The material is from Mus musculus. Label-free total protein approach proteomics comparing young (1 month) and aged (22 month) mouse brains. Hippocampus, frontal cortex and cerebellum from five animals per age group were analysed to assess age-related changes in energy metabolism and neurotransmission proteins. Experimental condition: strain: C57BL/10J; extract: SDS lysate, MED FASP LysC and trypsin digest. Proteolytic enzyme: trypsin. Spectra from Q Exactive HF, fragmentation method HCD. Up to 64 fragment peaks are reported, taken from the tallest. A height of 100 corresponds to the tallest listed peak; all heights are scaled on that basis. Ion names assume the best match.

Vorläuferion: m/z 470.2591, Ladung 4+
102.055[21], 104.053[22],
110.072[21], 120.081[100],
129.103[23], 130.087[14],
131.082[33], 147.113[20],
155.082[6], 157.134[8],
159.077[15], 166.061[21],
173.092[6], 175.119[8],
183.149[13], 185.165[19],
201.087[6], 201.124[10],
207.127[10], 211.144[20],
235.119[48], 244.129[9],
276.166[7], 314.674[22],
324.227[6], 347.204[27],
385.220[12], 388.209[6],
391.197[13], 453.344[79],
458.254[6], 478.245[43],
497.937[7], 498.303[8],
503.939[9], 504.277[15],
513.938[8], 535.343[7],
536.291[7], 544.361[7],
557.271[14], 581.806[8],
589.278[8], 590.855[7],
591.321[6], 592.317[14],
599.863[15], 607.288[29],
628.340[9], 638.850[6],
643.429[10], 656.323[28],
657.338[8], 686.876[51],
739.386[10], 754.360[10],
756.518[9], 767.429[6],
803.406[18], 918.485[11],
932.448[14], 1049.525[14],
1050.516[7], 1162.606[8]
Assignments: 147.113 (y1 +K) | 131.082 (y3++ +GG) | 918.485 (y9) | 1049.525 (y10 +M) | 1162.606 (y11 +I) | 581.806 (y11++) | 388.209 (y11+++) | 686.876 (y13++ +PL) | 458.254 (y13+++) | 503.939 (y14+++ +H) | 536.291 (y15+++ +P) | 159.077 (b2 +SA) | 129.103 (y1-H2O) | 130.087 (y1-NH3) | 244.129 (y3-NH3) | 324.227 (int(PLI)) | 498.303 (int(VIRE)) | 102.055 (imm. E) | 104.053 (imm. M) | 110.072 (imm. H) | 504.277 (y14+++ iso1)
Assignment: SAIPHPLIMGVIRECGGK - 0.99
Theoretical neutral mass: 1877.0015 Da | Precursor error: +3.1 ppm | Intensity explained: 31% | Source protein: COP9 signalosome complex subunit 2 (Cops2, P61202) | Organism: Mus musculus | Residues whose order the peaks leave open: S1-A2, P6-L7, G10-C15
Apparently also in the isolation window: DGVREVFEMATR, 3+, precursor 470.57. Ions: 175.119 (y1) | 276.166 (y2) | 347.204 (y3) | 478.245 (y4) | 557.271 (b5) | 607.288 (y5) | 754.360 (y6) | 803.406 (b7) | 932.448 (b8)